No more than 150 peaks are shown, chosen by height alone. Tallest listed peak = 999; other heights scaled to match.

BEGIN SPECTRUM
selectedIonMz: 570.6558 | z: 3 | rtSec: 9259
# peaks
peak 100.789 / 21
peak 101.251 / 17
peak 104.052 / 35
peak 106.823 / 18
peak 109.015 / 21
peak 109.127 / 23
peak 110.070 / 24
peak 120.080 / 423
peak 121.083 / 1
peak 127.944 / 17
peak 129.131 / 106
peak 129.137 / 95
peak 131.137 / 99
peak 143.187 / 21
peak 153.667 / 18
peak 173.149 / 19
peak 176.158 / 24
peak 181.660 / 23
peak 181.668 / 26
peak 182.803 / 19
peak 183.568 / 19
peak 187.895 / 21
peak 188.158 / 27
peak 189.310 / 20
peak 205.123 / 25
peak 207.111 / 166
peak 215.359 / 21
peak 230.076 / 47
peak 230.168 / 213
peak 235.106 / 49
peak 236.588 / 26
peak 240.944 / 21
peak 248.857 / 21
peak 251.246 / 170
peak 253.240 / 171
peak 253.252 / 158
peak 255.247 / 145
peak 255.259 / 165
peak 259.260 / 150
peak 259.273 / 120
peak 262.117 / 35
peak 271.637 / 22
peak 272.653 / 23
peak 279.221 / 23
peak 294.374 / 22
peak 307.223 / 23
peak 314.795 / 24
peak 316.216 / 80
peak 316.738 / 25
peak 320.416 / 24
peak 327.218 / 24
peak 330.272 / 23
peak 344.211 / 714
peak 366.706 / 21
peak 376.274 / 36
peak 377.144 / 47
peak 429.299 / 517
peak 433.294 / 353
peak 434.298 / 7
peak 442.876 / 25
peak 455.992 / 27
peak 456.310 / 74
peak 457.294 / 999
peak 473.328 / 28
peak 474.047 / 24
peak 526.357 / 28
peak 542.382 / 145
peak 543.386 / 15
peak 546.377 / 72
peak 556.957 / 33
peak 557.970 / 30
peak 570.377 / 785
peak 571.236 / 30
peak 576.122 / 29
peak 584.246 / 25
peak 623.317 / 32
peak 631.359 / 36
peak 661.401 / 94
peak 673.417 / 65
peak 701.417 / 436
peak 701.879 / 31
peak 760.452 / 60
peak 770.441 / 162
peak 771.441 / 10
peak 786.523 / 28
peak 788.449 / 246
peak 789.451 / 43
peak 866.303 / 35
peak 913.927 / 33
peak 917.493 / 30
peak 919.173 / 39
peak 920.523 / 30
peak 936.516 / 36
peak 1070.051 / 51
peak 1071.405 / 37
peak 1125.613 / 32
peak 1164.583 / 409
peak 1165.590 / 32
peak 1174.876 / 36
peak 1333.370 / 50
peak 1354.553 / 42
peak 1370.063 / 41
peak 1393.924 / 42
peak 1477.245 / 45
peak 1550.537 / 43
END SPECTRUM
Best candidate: [TMT6plex]-NILMSFNDIGK[TMT6plex]
Estimated probability: 99%
Modified residues: a TMT 6/10/11-plex tag on the N-terminus and a TMT 6/10/11-plex tag on K11 | Formula: C71[13C]8H130N16[15N]2O21S | Calculated monoisotopic mass: 1708.9588 Da | Mass error: -7.7 ppm | Intensity explained: 61% | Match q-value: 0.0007 | Order taken from the database: L3-M4, F6-N7
Assigned peaks:
104.052	M immonium
120.080	F immonium
121.083	F immonium 13C
129.131	reporter ion
129.137	reporter ion
131.137	reporter ion
207.111	int. SF-28
230.076	int. ND
230.168	intact tag
235.106	int. SF
262.117	int. FN
316.216	a1
344.211	b1
376.274	y1
377.144	int. FND
429.299	a2
433.294	y2
434.298	y2 13C
457.294	b2
542.382	a3
543.386	a3 13C
546.377	y3
661.401	y4
673.417	a4
701.417	b4
760.452	a5
770.441	b5-18
771.441	b5-18 13C
788.449	b5
789.451	b5 13C
1164.583	b8
1165.590	b8 13C

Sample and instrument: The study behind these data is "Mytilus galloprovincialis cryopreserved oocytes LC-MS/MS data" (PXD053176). The sample is from Mytilus galloprovincialis. Cleavage enzyme: trypsin. The mass spectrometer was LTQ Orbitrap Elite.